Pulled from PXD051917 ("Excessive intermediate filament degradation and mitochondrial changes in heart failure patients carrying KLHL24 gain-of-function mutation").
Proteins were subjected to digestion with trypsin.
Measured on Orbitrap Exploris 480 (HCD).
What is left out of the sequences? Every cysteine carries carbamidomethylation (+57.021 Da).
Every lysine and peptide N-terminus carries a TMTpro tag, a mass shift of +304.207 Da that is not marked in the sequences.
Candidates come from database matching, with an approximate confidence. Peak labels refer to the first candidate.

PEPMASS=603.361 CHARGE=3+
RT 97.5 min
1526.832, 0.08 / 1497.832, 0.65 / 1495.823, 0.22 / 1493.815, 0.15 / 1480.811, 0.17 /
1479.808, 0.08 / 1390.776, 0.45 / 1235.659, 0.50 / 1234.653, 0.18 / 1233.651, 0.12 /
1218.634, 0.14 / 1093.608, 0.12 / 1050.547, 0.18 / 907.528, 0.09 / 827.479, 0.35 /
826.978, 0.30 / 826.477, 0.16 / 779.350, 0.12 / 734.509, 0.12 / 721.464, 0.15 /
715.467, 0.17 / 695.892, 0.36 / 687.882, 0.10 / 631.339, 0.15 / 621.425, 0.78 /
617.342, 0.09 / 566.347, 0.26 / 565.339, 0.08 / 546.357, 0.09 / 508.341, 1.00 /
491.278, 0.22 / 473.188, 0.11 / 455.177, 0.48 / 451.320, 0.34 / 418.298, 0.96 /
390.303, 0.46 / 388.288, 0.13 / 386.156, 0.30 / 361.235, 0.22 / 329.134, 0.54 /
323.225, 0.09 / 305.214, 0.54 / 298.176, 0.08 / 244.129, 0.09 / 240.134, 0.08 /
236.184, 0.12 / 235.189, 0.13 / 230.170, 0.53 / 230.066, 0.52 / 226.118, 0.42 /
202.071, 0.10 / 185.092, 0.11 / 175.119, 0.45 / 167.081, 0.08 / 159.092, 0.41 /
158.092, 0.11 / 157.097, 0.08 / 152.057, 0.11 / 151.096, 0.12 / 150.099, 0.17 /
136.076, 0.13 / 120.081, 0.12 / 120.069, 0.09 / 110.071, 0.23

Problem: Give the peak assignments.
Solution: 158.092 y1-NH3, 159.092 immonium W, 175.119 y1, 298.176 internal PSL, 305.214 tag ion, 361.235 y3++, 390.303 a1, 418.298 b1, 695.892 y9++, 715.467 b4, 721.464 y3, 907.528 y5, 1093.608 y6, 1390.776 y9

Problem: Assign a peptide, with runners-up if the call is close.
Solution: LPSLWADNKR 99%

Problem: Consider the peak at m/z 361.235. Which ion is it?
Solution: m/z 361.235: y3++, the last 3 residues (NKR), charge 2+.